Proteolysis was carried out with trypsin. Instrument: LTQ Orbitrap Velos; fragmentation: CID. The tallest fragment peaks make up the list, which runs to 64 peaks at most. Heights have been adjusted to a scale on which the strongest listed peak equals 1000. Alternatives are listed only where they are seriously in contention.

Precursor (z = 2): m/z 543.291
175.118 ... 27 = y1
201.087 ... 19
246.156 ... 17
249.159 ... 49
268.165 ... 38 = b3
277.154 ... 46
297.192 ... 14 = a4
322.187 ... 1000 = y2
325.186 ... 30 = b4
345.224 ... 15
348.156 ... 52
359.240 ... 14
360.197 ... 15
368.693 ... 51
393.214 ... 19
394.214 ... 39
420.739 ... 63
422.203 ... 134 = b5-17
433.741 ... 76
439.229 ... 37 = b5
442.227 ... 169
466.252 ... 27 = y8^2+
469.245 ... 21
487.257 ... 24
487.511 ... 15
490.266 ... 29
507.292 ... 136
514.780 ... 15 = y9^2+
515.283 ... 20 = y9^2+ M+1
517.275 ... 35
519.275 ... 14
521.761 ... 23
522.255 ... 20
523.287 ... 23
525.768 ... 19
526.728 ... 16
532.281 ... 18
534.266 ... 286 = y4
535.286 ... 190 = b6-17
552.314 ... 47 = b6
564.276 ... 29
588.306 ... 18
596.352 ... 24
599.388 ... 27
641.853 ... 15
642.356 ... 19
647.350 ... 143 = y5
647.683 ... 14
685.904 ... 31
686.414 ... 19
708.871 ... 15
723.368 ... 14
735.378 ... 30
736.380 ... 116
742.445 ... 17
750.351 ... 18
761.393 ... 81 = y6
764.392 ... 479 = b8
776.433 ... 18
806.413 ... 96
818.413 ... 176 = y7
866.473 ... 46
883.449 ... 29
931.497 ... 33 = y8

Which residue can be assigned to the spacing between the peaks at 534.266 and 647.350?
Taking the difference yields 113.084, in agreement with leucine or isoleucine (L/I), residue mass 113.084.

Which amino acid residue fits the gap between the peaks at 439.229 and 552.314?
The residue matching the gap of 113.085 is leucine or isoleucine (L/I), residue mass 113.084.

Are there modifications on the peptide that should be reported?
The answer is no.

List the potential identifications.
GPLGNIPDFR
ID confidence: almost certain